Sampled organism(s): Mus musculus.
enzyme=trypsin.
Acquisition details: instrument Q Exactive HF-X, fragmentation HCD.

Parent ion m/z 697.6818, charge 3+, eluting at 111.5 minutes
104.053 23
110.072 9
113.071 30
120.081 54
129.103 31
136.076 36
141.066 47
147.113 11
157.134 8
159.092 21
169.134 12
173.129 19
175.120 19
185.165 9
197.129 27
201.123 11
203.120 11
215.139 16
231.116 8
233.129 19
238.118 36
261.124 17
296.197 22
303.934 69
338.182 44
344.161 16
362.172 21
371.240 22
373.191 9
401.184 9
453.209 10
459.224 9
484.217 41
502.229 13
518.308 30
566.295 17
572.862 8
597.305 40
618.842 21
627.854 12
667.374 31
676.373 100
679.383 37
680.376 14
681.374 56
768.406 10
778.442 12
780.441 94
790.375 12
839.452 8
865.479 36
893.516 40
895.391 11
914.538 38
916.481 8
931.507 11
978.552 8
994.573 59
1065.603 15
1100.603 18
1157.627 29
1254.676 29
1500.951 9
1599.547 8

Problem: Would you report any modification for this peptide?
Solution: Yes. Mods: carbamidomethylation on C6.

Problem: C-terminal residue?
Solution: Arginine, i.e. R.

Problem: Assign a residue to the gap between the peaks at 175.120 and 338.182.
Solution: Here the gap is 163.062, a match for tyrosine (Y) with its residue mass of 163.063.

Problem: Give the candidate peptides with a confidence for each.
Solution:
1. SGKFDC(cam)SIMSLSVLLDYR - very high

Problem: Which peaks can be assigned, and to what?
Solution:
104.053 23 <imm(M)>
110.072 9 <unknown>
113.071 30 <unknown>
120.081 54 <imm(F)>
129.103 31 <unknown>
136.076 36 <imm(Y)>
141.066 47 <unknown>
147.113 11 <unknown>
157.134 8 <unknown>
159.092 21 <unknown>
169.134 12 <unknown>
173.129 19 <unknown>
175.120 19 <y1>
185.165 9 <unknown>
197.129 27 <unknown>
201.123 11 <unknown>
203.120 11 <unknown>
215.139 16 <unknown>
231.116 8 <unknown>
233.129 19 <unknown>
238.118 36 <unknown>
261.124 17 <unknown>
296.197 22 <unknown>
303.934 69 <unknown>
338.182 44 <y2>
344.161 16 <unknown>
362.172 21 <unknown>
371.240 22 <unknown>
373.191 9 <unknown>
401.184 9 <unknown>
453.209 10 <y3>
459.224 9 <unknown>
484.217 41 <unknown>
502.229 13 <unknown>
518.308 30 <unknown>
566.295 17 <y4>
572.862 8 <unknown>
597.305 40 <unknown>
618.842 21 <unknown>
627.854 12 <unknown>
667.374 31 <unknown>
676.373 100 <unknown>
679.383 37 <y5>
680.376 14 <unknown>
681.374 56 <unknown>
768.406 10 <unknown>
778.442 12 <y6>
780.441 94 <unknown>
790.375 12 <unknown>
839.452 8 <unknown>
865.479 36 <y7>
893.516 40 <unknown>
895.391 11 <b8>
914.538 38 <unknown>
916.481 8 <unknown>
931.507 11 <unknown>
978.552 8 <y8>
994.573 59 <unknown>
1065.603 15 <y9>
1100.603 18 <unknown>
1157.627 29 <unknown>
1254.676 29 <unknown>
1500.951 9 <unknown>
1599.547 8 <unknown>

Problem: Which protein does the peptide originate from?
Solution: Cell division cycle and apoptosis regulator protein 1 (Ccar1, Q8CH18), residues 736 to 753.

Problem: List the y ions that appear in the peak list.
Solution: y1, y2, y3, y4, y5, y6, y7, y8 and y9.